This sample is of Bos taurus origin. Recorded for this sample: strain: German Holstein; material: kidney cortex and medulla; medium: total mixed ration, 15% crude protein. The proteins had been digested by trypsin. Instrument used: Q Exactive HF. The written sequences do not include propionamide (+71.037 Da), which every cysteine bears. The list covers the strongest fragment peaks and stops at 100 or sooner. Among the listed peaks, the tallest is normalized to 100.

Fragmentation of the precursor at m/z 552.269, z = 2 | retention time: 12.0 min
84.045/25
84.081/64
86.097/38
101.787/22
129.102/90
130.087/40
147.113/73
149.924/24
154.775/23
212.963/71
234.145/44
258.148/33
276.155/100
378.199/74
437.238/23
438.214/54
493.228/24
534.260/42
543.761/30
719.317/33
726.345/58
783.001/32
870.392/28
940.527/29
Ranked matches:
* LDRPEDGSSK (confidence 0.99)
Monoisotopic mass: 1102.5255 Da; Backbone bonds with an ion: 6 of 9; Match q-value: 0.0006; Residues the ladder does not order: L1-D2, P4-E5, G7-S8
Peak identities:
84.045 immonium E-H2O
84.081 immonium K-NH3
86.097 immonium L/I
129.102 y1-H2O
130.087 y1-NH3
147.113 y1
234.145 y2
378.199 y4
438.214 y8^2+
493.228 y5
543.761 parent-NH3^2+
719.317 y7
726.345 b6
870.392 b8